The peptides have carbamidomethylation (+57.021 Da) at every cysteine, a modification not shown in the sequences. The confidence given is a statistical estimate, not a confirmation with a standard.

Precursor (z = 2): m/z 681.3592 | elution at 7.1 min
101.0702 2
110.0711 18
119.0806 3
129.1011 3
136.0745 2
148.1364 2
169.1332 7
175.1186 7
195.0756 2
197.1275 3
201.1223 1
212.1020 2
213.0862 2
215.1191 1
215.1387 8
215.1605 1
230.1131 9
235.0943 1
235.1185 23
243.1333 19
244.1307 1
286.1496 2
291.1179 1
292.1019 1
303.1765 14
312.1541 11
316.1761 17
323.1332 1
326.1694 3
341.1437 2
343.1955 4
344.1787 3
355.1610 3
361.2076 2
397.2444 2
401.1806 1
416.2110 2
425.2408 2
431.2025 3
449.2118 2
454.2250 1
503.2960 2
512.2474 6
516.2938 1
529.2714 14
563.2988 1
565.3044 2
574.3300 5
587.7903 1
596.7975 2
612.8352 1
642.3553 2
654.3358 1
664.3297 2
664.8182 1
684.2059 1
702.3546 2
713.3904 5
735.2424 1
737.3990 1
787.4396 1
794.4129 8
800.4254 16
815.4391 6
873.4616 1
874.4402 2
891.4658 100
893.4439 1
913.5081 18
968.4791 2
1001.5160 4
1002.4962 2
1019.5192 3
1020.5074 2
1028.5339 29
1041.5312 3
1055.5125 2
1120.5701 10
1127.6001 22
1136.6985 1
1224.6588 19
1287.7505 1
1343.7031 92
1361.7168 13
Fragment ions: 175.1186 (y1), 303.1765 (y2), 529.2714 (y4), 642.3553 (y5), 713.3904 (y6), 800.4254 (y7), 913.5081 (y8), 1028.5339 (y9), 1127.6001 (y10), 1224.6588 (y11), 612.8352 (y11²⁺), 235.1185 (b2), 449.2118 (b4), 286.1496 (y2-NH3), 512.2474 (y4-NH3), 316.1761 (b3-H2O), 431.2025 (b4-H2O), 702.3546 (b7-H2O), 815.4391 (b8-H2O), 1041.5312 (b10-H2O), 1361.7168 (parent), 312.1541 (int. PVD), 355.1610 (int. PEQ), 425.2408 (int. PVDI), 101.0702 (Q immonium), 110.0711 (H immonium)
Putative peptide: HPVDISAIPEQR, probability 0.99
Mods: none; Calculated mass: 1360.7099 Da; Bonds covered: 10 of 11; Neutral mass: 1360.704 Da

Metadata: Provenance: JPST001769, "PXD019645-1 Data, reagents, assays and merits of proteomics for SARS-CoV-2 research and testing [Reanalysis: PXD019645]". The protease here was trypsin. Acquired on Orbitrap Fusion Lumos.